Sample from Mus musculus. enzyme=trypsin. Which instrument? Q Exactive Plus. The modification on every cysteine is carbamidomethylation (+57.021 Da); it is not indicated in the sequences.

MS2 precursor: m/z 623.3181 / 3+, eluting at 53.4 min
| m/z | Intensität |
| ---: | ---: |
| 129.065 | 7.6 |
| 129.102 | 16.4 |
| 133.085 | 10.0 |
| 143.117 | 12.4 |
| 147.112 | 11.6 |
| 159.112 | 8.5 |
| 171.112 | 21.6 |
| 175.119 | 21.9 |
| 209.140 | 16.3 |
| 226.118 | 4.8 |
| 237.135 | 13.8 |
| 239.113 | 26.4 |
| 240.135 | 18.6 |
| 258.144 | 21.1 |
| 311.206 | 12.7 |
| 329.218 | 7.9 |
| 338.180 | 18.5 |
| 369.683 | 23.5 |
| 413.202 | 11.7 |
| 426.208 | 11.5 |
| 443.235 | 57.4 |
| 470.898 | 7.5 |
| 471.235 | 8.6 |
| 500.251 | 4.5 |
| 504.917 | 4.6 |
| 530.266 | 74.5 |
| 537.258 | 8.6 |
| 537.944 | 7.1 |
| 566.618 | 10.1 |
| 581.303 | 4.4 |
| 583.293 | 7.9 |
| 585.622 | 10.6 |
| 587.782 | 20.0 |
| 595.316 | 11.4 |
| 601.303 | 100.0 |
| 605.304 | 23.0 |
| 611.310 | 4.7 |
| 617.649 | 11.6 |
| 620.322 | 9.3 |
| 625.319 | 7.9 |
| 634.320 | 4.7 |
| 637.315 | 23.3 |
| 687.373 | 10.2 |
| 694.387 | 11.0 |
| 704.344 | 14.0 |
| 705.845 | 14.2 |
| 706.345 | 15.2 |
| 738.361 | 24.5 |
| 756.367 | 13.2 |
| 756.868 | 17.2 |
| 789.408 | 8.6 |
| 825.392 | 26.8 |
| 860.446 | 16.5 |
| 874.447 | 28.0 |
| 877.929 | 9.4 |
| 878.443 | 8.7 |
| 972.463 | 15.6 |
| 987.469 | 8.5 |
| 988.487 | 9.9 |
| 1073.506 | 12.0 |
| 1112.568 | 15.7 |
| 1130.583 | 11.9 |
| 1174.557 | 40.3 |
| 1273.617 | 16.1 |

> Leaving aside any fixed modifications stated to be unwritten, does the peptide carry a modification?
The answer is no.

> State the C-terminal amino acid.
It is arginine (R).

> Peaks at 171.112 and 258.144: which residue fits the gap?
A difference of 87.032 is observed; it matches serine (S), residue mass 87.032.

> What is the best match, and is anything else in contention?
* LGSVTHVTTFSHASPGNR - firm

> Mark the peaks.
a2 143.117
b2 171.112
y1 175.119
internal HV-28 209.140
internal HV 237.135
internal TH 239.113
b3-18 240.135
b3 258.144
internal VTH 338.180
y7^2+ 369.683
y8^2+ 413.202
y4-17 426.208
y4 443.235
y5 530.266
y10^2+ 537.258
y16^3+ 566.618
y6-18 583.293
y17^3+ 585.622
y11^2+ 587.782
b6 595.316
y6 601.303
b12-18^2+ 625.319
b12^2+ 634.320
y12^2+ 637.315
b7 694.387
y13^2+ 705.845
y13^2+ isotope 706.345
y7 738.361
y14^2+ 756.367
y14^2+ isotope 756.868
y8 825.392
y17^2+ 877.929
y9 972.463
y10 1073.506
b11-18 1112.568
b11 1130.583
y11 1174.557
y12 1273.617